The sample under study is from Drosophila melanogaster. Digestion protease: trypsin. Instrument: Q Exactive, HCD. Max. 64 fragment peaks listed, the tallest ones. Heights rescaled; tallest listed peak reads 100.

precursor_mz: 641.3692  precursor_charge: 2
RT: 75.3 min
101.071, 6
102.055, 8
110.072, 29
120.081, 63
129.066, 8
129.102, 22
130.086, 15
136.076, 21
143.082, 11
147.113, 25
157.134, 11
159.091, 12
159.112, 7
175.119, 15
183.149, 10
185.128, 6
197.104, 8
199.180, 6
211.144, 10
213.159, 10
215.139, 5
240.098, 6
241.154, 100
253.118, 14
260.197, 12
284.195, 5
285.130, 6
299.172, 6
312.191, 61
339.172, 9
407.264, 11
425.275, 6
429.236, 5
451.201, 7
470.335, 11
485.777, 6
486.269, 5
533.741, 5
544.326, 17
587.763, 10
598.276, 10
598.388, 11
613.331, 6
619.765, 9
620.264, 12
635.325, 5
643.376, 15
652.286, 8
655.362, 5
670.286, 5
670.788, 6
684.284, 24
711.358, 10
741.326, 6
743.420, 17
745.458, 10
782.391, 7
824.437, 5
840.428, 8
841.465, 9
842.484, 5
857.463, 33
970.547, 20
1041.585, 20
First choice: (fo)-IVALNAQHFLK
Confidence: 90%
Molecular formula: C60H96N16O15
Theoretical neutral mass: 1280.7241 Da
Precursor mass error: -0.2 ppm
Share of listed intensity explained: 59%
Bonds covered: 8 of 10
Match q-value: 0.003
Species: Drosophila melanogaster
Fragment ions:
101.071, 6 imm(Q)
102.055, 8 unassigned
110.072, 29 imm(H)
120.081, 63 imm(F)
129.066, 8 unassigned
129.102, 22 y1-H2O
130.086, 15 y1-NH3
136.076, 21 unassigned
143.082, 11 unassigned
147.113, 25 y1
157.134, 11 int AL-CO
159.091, 12 unassigned
159.112, 7 unassigned
175.119, 15 unassigned
183.149, 10 unassigned
185.128, 6 int AL
197.104, 8 unassigned
199.180, 6 unassigned
211.144, 10 unassigned
213.159, 10 a2
215.139, 5 unassigned
240.098, 6 unassigned
241.154, 100 b2
253.118, 14 unassigned
260.197, 12 y2
284.195, 5 a3
285.130, 6 unassigned
299.172, 6 int ALN
312.191, 61 b3
339.172, 9 unassigned
407.264, 11 y3
425.275, 6 b4
429.236, 5 y7++
451.201, 7 unassigned
470.335, 11 unassigned
485.777, 6 y8++
486.269, 5 unassigned
533.741, 5 unassigned
544.326, 17 y4
587.763, 10 unassigned
598.276, 10 unassigned
598.388, 11 unassigned
613.331, 6 unassigned
619.765, 9 unassigned
620.264, 12 unassigned
635.325, 5 unassigned
643.376, 15 unassigned
652.286, 8 unassigned
655.362, 5 y5-NH3
670.286, 5 unassigned
670.788, 6 unassigned
684.284, 24 unassigned
711.358, 10 unassigned
741.326, 6 unassigned
743.420, 17 y6
745.458, 10 unassigned
782.391, 7 unassigned
824.437, 5 unassigned
840.428, 8 y7-NH3
841.465, 9 unassigned
842.484, 5 unassigned
857.463, 33 y7
970.547, 20 y8
1041.585, 20 y9